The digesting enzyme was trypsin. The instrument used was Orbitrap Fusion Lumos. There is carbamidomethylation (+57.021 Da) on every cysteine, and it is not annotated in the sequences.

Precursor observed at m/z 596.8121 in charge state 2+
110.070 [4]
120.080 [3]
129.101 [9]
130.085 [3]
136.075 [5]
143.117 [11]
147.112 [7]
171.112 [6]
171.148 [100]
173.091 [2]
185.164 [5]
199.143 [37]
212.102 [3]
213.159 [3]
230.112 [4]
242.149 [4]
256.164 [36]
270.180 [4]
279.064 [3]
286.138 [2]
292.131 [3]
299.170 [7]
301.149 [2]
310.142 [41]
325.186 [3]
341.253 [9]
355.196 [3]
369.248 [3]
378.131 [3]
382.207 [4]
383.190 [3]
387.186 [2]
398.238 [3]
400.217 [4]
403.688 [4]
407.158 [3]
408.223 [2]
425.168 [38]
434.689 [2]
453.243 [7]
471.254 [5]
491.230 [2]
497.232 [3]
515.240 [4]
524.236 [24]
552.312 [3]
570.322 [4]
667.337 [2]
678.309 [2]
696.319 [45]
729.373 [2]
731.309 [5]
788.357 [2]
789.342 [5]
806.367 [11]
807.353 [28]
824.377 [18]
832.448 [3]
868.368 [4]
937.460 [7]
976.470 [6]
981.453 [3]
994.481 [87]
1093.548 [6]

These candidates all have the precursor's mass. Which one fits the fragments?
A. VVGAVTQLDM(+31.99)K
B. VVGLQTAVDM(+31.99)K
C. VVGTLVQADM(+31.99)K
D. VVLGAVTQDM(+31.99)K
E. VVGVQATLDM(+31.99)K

B, VVGLQTAVDM(+31.99)K.

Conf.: fairly high
Matched peaks: 129.101 -> y1-H2O | 130.085 -> y1-NH3 | 143.117 -> GL-CO internal | 147.112 -> y1 | 171.112 -> GL internal | 171.148 -> a2 | 173.091 -> TA internal | 199.143 -> b2 | 212.102 -> QT-H2O internal | 230.112 -> QT internal | 242.149 -> LQ internal | 256.164 -> b3 | 270.180 -> VGL internal | 279.064 -> DM(+31.99) internal | 286.138 -> AVD internal | 292.131 -> y2-H2O | 299.170 -> GLQ internal | 301.149 -> QTA internal | 310.142 -> y2 | 341.253 -> a4 | 369.248 -> b4 | 378.131 -> VDM(+31.99) internal | 387.186 -> TAVD internal | 398.238 -> VGLQ internal | 400.217 -> GLQT internal | 403.688 -> y7-H2O^2 | 407.158 -> y3-H2O | 425.168 -> y3 | 524.236 -> y4 | 678.309 -> y6-H2O | 696.319 -> y6 | 806.367 -> y7-H2O | 807.353 -> y7-NH3 | 824.377 -> y7 | 937.460 -> y8 | 976.470 -> y9-H2O | 994.481 -> y9 | 1093.548 -> y10